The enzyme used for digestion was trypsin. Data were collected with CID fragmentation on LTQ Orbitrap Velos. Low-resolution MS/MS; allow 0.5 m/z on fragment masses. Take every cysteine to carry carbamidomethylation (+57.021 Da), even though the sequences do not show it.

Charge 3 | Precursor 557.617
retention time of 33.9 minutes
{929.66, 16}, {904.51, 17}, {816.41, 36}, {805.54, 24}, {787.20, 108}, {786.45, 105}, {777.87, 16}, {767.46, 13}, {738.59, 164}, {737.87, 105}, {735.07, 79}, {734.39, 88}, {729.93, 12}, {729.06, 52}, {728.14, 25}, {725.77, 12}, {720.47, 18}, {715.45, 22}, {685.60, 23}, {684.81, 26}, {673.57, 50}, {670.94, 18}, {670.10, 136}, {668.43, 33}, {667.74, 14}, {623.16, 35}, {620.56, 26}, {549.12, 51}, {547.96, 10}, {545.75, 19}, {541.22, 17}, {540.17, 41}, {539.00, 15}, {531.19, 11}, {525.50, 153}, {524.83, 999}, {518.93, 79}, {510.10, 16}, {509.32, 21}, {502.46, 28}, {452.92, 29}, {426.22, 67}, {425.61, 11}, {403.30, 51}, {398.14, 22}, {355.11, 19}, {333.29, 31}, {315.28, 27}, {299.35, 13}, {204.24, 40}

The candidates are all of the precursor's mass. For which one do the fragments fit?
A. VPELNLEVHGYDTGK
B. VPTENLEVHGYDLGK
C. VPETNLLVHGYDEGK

C fits best.

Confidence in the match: 99%
Peak labels:
  204.24 y2
  333.29 y3
  668.43 y6
  805.54 y7
  403.30 y7²⁺
  904.51 y8
  452.92 y8²⁺
  509.32 y9²⁺
  623.16 y11²⁺
  673.57 y12²⁺
  737.87 y13²⁺
  786.45 y14²⁺
  524.83 y14³⁺
  502.46 b9²⁺
  670.10 b12²⁺
  734.39 b13²⁺
  315.28 y3-H2O